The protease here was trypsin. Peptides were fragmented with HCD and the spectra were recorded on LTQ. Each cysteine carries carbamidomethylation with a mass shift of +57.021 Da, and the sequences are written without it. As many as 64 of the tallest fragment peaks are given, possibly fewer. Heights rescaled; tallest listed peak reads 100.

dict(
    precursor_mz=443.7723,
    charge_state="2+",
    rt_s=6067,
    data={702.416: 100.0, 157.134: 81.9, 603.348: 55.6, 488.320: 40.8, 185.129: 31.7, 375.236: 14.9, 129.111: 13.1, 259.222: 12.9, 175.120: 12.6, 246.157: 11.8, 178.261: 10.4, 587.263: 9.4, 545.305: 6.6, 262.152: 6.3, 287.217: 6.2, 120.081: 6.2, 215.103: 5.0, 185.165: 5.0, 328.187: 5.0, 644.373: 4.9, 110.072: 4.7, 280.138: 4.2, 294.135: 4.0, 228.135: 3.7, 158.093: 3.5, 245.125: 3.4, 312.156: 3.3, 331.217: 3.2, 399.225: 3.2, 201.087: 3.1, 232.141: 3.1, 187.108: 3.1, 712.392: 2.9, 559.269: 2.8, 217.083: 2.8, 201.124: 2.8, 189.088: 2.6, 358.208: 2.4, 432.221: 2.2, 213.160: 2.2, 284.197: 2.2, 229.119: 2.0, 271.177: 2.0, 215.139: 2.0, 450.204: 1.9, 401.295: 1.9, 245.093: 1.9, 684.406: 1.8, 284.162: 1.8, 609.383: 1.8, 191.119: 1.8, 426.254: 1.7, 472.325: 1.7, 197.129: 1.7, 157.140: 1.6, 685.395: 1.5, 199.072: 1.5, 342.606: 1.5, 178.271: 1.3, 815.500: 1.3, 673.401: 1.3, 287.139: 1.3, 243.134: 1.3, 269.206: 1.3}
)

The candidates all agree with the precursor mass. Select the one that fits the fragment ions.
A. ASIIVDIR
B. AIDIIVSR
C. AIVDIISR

Choose C, AIVDIISR. Count of matched b and y ions: 2 for A, 5 for B and 10 for C.

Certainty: confident, 99%
Peak annotations: {"y1+ +R": 175.12, "y2+ +S": 262.15, "y3+ +I": 375.24, "y4+ +I": 488.32, "y5+ +D": 603.35, "y6+ +V": 702.42, "y7+ +I": 815.50, "b2+ +AI": 185.13, "b3+ +V": 284.20, "b4+ +D": 399.23, "y1-NH3+": 158.09, "y2-NH3+": 245.13, "y3-NH3+": 358.21, "y6-H2O+": 684.41, "y6-NH3+": 685.40, "a2+": 157.13, "IV-CO internal": 185.17, "VD-CO internal": 187.11, "IS internal": 201.12, "IV internal": 213.16, "VD internal": 215.10, "DI internal": 229.12, "IVD internal": 328.19}